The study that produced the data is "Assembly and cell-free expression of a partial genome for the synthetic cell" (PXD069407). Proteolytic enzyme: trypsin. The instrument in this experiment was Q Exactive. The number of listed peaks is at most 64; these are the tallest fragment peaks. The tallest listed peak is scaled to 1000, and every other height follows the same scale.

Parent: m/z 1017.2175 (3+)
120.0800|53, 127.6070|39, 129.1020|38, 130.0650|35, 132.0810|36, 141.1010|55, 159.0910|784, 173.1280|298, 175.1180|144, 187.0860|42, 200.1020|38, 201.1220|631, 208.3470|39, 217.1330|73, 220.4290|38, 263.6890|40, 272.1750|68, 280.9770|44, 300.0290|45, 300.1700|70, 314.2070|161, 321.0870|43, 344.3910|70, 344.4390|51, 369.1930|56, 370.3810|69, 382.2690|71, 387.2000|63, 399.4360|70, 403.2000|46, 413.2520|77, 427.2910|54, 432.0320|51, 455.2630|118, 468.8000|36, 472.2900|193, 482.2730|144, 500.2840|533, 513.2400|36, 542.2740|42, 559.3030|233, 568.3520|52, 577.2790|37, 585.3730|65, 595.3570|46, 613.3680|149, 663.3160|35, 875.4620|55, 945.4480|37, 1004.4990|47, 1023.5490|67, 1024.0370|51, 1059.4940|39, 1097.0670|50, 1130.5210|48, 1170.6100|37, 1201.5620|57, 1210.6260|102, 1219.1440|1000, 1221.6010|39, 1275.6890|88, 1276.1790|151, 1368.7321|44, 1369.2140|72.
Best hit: SLLWIPFFGQLYWLTGNLLIDRNNR - fairly high
Modified residues: none | Calculated mass: 3048.6338 Da | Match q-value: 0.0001 | Residues the ladder does not order: S1-L2, G9-D21
Labelled peaks:
120.0800|53 F immonium, 127.6070|39 unknown, 129.1020|38 unknown, 130.0650|35 unknown, 132.0810|36 unknown, 141.1010|55 unknown, 159.0910|784 W immonium, 173.1280|298 a2, 175.1180|144 y1, 187.0860|42 unknown, 200.1020|38 unknown, 201.1220|631 b2, 208.3470|39 unknown, 217.1330|73 unknown, 220.4290|38 unknown, 263.6890|40 unknown, 272.1750|68 internal LW-CO, 280.9770|44 unknown, 300.0290|45 unknown, 300.1700|70 internal LW, 314.2070|161 b3, 321.0870|43 unknown, 344.3910|70 unknown, 344.4390|51 unknown, 369.1930|56 unknown, 370.3810|69 unknown, 382.2690|71 unknown, 387.2000|63 unknown, 399.4360|70 unknown, 403.2000|46 y3, 413.2520|77 internal LLW, 427.2910|54 unknown, 432.0320|51 unknown, 455.2630|118 unknown, 468.8000|36 unknown, 472.2900|193 a4, 482.2730|144 b4-H2O, 500.2840|533 b4, 513.2400|36 unknown, 542.2740|42 y4-NH3, 559.3030|233 y4, 568.3520|52 unknown, 577.2790|37 unknown, 585.3730|65 a5, 595.3570|46 b5-H2O, 613.3680|149 b5, 663.3160|35 unknown, 875.4620|55 unknown, 945.4480|37 unknown, 1004.4990|47 unknown, 1023.5490|67 y17²⁺, 1024.0370|51 unknown, 1059.4940|39 unknown, 1097.0670|50 y18²⁺, 1130.5210|48 unknown, 1170.6100|37 y19²⁺, 1201.5620|57 unknown, 1210.6260|102 y20-NH3²⁺, 1219.1440|1000 y20²⁺, 1221.6010|39 unknown, 1275.6890|88 y21²⁺, 1276.1790|151 unknown, 1368.7321|44 y22²⁺, 1369.2140|72 unknown.